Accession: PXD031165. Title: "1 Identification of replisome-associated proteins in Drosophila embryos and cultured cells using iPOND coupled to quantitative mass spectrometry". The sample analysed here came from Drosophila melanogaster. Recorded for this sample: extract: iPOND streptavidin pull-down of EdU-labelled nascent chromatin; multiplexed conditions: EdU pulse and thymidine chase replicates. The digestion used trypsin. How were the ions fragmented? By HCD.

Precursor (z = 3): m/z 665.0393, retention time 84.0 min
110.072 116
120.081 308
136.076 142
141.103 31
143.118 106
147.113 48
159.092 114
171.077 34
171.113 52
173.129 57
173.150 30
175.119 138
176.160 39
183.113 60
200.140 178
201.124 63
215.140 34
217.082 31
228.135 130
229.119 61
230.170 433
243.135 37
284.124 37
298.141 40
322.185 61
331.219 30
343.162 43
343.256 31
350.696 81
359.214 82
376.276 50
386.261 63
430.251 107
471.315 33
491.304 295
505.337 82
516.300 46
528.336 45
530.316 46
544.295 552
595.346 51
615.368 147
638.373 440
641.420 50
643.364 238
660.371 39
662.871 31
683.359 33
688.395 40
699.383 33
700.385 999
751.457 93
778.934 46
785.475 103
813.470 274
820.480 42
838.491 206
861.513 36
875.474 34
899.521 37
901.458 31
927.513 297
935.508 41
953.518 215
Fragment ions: 120.081 -> F immonium, 143.118 -> internal GI-CO, 171.113 -> internal GI, 173.129 -> internal SL-CO, 183.113 -> internal SL-H2O, 200.140 -> internal IN-CO, 201.124 -> internal SL, 228.135 -> internal IN, 229.119 -> internal ID, 230.170 -> whole tag, 331.219 -> a1, 343.162 -> internal NID, 359.214 -> b1, 430.251 -> b2, 491.304 -> y2, 505.337 -> internal FK(+229.16), 516.300 -> a3, 544.295 -> b3, 615.368 -> a4, 638.373 -> y3, 643.364 -> b4, 683.359 -> b5-NH3, 700.385 -> b5, 751.457 -> y4, 785.475 -> a6, 813.470 -> b6, 820.480 -> y5-H2O, 838.491 -> y5, 899.521 -> a7, 927.513 -> b7, 935.508 -> y6-H2O, 953.518 -> y6
Likeliest peptide: (+229.16)-EANVGINIDSLFK(+229.16)D (almost certain)
Modifications: a TMT 6/10/11-plex tag on the N-terminus and a TMT 6/10/11-plex tag on K13; Chemical formula: C83[13C]8H147N19[15N]2O28; Calculated monoisotopic mass: 1992.0934 Da; Error: +1.4 ppm; Bond coverage: 12 of 13; Protein match: Small ribosomal subunit protein mS23 (mRpS23, Q8IP62); Organism: Drosophila melanogaster; Stretches of unproven order: K13-D14